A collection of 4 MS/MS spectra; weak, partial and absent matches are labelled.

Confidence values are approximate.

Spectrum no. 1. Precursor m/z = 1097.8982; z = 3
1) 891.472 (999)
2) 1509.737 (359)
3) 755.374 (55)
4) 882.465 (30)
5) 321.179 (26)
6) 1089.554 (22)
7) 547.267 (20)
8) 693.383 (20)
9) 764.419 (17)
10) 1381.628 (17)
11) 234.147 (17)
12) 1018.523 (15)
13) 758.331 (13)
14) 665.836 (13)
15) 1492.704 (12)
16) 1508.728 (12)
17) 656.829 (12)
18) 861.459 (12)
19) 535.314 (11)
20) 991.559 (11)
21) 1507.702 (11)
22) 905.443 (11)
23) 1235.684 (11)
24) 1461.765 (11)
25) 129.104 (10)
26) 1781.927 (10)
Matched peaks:
y2	234.147
y3	321.179
y5	535.314
y7	693.383
y8	764.419
y10	991.559
y12	1235.684
y1-H2O	129.104
Candidate sequences:
* ALLSSAVDHGSDEVKFRQ[+0.9840]DLMNIAGTTLSSK (60%)
* ALLSSAVDHGSDEVKFRQDLMNIAGTTLSSK picked at isotope +1 (30%)
* none of these (10%)
The 1 Da shift has two readings: isotope or deamidation.

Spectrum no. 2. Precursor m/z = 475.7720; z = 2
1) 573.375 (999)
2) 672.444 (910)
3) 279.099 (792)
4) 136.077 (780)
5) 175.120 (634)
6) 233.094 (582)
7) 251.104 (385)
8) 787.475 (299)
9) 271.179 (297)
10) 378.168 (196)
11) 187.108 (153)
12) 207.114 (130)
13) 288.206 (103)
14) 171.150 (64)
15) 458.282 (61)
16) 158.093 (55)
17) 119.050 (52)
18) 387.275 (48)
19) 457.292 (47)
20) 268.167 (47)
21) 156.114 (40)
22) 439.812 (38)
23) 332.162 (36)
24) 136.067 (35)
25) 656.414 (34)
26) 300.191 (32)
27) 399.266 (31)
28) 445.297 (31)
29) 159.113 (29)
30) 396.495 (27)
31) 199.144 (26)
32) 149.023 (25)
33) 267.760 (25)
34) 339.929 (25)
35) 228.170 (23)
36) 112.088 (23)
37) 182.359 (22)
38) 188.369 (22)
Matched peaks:
y1	175.120
y2	288.206
y3	387.275
y5	573.375
y6	672.444
y7	787.475
b2	279.099
b3	378.168
y1-NH3	158.093
y2-NH3	271.179
a2	251.104
int. VS-CO	159.113
int. VV-CO	171.150
int. VS	187.108
int. VV	199.144
int. SVL	300.191
int. VSVL	399.266
imm R-NH3	112.088
imm Y	136.077
Candidate sequences:
* YDVVSVLR (99%)
PTMs: none
Bonds covered: 6 of 7
Stretches of unproven order: V4-S5

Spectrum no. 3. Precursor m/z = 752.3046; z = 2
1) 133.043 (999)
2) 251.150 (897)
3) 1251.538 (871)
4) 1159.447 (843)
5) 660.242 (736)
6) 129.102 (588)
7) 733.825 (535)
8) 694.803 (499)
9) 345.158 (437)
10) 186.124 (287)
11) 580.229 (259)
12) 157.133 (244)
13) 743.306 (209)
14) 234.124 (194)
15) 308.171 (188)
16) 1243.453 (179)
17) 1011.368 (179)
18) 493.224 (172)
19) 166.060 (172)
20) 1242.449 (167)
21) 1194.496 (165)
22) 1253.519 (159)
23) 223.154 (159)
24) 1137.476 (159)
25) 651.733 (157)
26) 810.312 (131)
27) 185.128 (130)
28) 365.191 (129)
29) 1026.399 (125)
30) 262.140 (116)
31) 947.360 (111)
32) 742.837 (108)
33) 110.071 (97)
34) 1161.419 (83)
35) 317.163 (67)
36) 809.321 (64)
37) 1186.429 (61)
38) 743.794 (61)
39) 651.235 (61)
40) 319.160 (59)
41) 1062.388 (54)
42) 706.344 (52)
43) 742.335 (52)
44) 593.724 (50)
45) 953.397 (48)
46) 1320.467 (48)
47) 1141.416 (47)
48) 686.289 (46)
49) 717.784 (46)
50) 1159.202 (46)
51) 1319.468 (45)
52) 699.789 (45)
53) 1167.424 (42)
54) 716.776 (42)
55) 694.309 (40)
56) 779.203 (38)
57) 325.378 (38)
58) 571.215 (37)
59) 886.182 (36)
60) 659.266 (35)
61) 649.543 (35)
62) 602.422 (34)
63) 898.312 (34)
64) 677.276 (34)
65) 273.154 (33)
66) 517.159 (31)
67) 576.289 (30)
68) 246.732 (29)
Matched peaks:
y2	262.140
y3	319.160
y5	493.224
y8	810.312
y9	947.360
y10	1062.388
y11	1159.447
y11++	580.229
y12	1319.468
y12++	660.242
y13++	716.776
b2	185.128
b3	345.158
b6	694.309
b7	809.321
b9	1011.368
b12	1242.449
y7-H2O	677.276
y11-H2O++	571.215
y12-H2O++	651.235
y12-NH3++	651.733
b11-H2O	1167.424
a2	157.133
a3	317.163
p-H2O++	743.306
p-NH3++	743.794
int. SGK	273.154
imm H	110.071
imm C(cam)	133.043
b12 iso1	1243.453
y12 iso1	1320.467
Candidate sequences:
* ALC[+57.0215]PDHDSDSSGKD (99%)
PTMs: carbamidomethylation on C3
Bonds covered: 10 of 13
Stretches of unproven order: S8-D9, K13-D14

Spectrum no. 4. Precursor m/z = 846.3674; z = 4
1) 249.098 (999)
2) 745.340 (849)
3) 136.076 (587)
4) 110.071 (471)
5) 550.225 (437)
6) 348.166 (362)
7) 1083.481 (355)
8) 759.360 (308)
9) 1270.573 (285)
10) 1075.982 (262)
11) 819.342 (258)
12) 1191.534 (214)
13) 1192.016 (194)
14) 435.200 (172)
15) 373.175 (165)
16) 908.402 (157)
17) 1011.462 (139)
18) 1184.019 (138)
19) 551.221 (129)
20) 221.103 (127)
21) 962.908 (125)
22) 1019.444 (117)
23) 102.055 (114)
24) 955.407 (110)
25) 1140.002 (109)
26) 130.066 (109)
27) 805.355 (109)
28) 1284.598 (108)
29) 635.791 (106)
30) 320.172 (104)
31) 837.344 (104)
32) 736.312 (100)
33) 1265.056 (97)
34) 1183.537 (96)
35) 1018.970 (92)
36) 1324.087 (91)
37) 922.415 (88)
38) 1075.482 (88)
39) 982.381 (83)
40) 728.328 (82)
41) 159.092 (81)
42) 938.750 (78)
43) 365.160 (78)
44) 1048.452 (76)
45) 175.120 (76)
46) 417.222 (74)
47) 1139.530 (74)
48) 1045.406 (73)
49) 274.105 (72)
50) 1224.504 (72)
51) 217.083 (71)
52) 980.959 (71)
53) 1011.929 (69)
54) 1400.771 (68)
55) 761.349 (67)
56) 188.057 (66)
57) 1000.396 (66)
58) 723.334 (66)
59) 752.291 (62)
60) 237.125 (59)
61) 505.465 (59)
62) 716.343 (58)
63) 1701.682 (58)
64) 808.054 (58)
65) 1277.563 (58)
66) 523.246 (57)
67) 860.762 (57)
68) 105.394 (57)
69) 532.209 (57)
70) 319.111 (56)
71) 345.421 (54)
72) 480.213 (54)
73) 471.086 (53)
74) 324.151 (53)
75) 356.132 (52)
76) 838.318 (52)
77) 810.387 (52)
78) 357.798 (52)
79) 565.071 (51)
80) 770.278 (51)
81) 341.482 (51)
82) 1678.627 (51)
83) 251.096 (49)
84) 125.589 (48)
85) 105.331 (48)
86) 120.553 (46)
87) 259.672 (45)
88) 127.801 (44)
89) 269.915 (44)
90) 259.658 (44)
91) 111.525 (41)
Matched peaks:
y1	175.120
y4	417.222
y7	745.340
y7++	373.175
y8	908.402
y11	1270.573
y11++	635.791
y17++	1011.462
y19++	1075.482
y20++	1140.002
y21++	1183.537
y22++	1265.056
y7-NH3	728.328
b2-NH3	249.098
b3-NH3	348.166
b4-NH3	435.200
b5-NH3	550.225
b6-NH3	736.312
b7-NH3	837.344
b15-NH3	1701.682
b17-NH3++	955.407
b18-NH3++	1048.452
int. SE	217.083
int. SEG	274.105
imm E	102.055
imm H	110.071
imm Y	136.076
imm W	159.092
Candidate sequences:
* QHVSDWTYSEGALDEAHWPQHYPAC[+57.0215]GGQR (90%)
PTMs: carbamidomethylation on C25
Bonds covered: 10 of 28
Stretches of unproven order: Q1-T7, G11-A12, L13-W18, P19-H21, P23-C25, G26-Q28

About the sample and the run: Source species: Homo sapiens. Fragmentation was done with HCD.